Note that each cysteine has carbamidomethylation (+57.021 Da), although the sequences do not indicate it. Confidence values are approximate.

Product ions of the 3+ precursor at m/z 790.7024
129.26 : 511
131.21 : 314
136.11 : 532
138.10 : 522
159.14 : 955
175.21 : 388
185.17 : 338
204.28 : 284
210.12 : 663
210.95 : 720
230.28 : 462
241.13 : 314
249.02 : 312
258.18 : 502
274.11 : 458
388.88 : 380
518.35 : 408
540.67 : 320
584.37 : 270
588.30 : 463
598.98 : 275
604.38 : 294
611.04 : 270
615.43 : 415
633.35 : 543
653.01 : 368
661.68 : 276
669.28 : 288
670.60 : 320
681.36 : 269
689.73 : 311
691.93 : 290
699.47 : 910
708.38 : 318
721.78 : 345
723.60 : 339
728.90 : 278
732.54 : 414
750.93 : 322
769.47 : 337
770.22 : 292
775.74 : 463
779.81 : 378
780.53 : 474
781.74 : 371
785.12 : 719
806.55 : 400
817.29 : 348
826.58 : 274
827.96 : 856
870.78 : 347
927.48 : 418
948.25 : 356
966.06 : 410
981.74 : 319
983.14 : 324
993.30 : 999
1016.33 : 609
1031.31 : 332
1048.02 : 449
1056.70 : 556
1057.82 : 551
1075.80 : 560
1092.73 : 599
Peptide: WAQSQDGFEHKEFFSSQVGR - confident, 99%
Modified residues: none
Molecular formula: C106H148N30O33
Calculated mass: 2369.0825 Da
Intensity explained: 25%
Taxon: Homo sapiens
Precursor neutral mass: 2369.085 Da
Order not fixed by the main ion series: S4-D6, G7-E9, H10-K11, S15-G19
Fragment annotation:
* 175.21 = y1
* 633.35 = y6
* 780.53 = y7
* 927.48 = y8
* 1056.70 = y9
* 661.68 = y11^2
* 827.96 = y14^2
* 993.30 = y17^2
* 1092.73 = y19^2
* 728.90 = y19^3
* 258.18 = b2
* 159.14 = imm(W)

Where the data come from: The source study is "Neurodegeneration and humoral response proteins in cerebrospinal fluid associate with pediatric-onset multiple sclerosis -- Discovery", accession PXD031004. Biological source: Homo sapiens. enzyme=trypsin. Instrument: Orbitrap Fusion. Fragment m/z values are accurate only to about 0.5.